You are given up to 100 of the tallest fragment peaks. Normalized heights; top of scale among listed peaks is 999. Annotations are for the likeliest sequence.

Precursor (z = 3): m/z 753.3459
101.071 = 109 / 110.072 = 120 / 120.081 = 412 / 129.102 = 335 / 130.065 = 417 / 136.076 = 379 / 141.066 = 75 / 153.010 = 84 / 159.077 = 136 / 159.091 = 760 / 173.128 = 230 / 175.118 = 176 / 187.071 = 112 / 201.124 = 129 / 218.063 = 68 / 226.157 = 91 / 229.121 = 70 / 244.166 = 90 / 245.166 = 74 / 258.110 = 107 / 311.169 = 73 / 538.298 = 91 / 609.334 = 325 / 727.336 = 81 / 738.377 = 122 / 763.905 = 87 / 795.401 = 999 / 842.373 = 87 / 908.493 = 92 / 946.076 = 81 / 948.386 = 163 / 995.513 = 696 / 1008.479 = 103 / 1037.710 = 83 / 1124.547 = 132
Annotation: {"F immonium": 120.081, "Y immonium": 136.076, "a2": 159.077, "W immonium": 159.091, "internal SL-CO": 173.128, "y1": 175.118, "b2": 187.071, "internal SL": 201.124, "internal GEA": 258.110, "y4": 538.298, "y5": 609.334, "y6": 738.377, "y7": 795.401, "b8": 948.386, "y9": 995.513, "y10": 1124.547}
Best candidate: ADPKDFNC[+57.0215]WESLGEAYLSR
How sure: secure
PTMs: carbamidomethylation on C8; Molecular formula: C99H144N26O33S; Precursor error: +2.2 ppm; Explained intensity: 69%; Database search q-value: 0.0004; Source protein: Superkiller complex protein 3 (SKIC3, Q6PGP7); Position in protein: 593-611; Observed mass: 2257.016 Da

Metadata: The sample analysed here came from Homo sapiens. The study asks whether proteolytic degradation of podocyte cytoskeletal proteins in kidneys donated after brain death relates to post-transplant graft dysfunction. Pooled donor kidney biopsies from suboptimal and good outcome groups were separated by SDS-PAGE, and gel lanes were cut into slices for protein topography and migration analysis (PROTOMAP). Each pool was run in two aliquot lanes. The sample: run type: fraction series; material: kidney cortex biopsy, pooled; fraction: gel slice 06. The proteins were cleaved with trypsin. Measurements were performed with Q Exactive HF as the instrument.